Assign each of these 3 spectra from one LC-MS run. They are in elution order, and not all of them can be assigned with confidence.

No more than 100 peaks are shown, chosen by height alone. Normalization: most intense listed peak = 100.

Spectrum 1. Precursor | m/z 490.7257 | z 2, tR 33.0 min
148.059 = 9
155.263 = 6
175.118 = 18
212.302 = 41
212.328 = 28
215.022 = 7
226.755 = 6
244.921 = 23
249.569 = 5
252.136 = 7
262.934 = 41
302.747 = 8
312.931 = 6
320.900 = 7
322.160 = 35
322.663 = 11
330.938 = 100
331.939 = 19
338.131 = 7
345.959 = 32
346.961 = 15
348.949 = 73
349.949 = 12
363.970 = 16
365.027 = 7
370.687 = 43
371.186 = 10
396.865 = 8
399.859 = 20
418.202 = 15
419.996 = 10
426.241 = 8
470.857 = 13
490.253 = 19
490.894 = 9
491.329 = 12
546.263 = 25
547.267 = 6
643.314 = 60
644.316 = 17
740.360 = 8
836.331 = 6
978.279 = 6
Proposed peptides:
  (-17.03)-QEPPGAGGER | 0.85
  none of these | 0.15
What each peak is:
| m/z | ion |
|---|---|
| 175.118 | y1 |
| 322.160 | y7^2 |
| 322.663 | y7^2 13C |
| 338.131 | b3 |
| 370.687 | y8^2 |
| 371.186 | y8^2 13C |
| 418.202 | y4 |
| 546.263 | y6 |
| 547.267 | y6 13C |
| 643.314 | y7 |
| 644.316 | y7 13C |
| 740.360 | y8 |

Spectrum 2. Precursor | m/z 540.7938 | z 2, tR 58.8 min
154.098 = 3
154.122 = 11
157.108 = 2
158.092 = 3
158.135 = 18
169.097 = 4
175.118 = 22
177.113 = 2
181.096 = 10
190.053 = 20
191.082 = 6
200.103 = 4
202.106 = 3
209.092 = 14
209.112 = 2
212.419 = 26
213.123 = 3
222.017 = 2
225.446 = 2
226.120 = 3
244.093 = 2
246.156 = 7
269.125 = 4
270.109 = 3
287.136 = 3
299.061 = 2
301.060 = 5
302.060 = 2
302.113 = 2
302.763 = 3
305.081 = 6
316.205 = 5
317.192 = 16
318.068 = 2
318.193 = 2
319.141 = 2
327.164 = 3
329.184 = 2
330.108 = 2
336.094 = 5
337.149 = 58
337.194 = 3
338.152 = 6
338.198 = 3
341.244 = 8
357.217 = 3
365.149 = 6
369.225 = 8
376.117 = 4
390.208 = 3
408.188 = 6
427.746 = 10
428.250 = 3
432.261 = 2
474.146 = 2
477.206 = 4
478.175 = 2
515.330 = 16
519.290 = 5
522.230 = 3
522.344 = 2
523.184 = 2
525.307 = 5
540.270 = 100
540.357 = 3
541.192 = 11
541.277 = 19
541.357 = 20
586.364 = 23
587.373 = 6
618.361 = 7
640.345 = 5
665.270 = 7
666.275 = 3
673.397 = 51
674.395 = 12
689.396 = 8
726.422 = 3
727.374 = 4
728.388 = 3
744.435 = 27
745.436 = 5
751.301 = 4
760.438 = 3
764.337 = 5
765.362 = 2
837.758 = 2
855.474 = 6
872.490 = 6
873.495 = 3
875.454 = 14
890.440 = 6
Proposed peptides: no confident match

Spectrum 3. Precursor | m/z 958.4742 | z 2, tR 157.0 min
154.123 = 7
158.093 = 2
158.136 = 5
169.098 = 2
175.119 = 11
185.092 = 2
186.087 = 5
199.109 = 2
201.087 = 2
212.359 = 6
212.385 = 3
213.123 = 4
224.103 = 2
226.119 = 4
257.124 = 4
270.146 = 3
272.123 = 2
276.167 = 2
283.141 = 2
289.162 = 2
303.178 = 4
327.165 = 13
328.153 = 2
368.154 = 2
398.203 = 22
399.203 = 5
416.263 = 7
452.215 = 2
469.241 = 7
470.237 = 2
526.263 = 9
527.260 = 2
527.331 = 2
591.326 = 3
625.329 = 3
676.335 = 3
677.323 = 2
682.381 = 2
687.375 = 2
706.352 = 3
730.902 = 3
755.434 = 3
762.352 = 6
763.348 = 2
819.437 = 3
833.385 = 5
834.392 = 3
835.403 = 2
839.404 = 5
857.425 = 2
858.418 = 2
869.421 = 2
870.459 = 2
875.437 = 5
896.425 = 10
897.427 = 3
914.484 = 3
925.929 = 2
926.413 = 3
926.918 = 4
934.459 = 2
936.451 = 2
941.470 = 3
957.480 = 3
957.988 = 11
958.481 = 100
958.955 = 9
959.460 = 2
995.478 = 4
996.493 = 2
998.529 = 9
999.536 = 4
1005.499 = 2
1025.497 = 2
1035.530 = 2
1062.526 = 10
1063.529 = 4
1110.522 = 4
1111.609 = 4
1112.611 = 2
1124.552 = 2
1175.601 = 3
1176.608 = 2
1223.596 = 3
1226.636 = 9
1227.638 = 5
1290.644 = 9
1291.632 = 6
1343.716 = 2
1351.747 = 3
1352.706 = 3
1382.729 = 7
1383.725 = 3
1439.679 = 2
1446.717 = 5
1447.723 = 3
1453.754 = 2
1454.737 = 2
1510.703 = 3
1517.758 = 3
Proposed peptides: no confident match

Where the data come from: Organism(s): Chlamydomonas reinhardtii. The study maps in vivo protease substrates of the two metacaspases (type I and type II) of the green alga Chlamydomonas reinhardtii under standard conditions and salt stress. Wild type and each metacaspase mutant were differentially labelled at protein N-termini, mixed 1:1, and N-terminal peptides enriched, giving four mixed samples (two mutants by two conditions). Sample conditions: material: cells; extract: N-terminal peptides enriched by strong cation exchange; mix: wild type (light label) and metacaspase mutant (heavy label). Digested with trypsin. These are HCD spectra acquired on Q Exactive HF.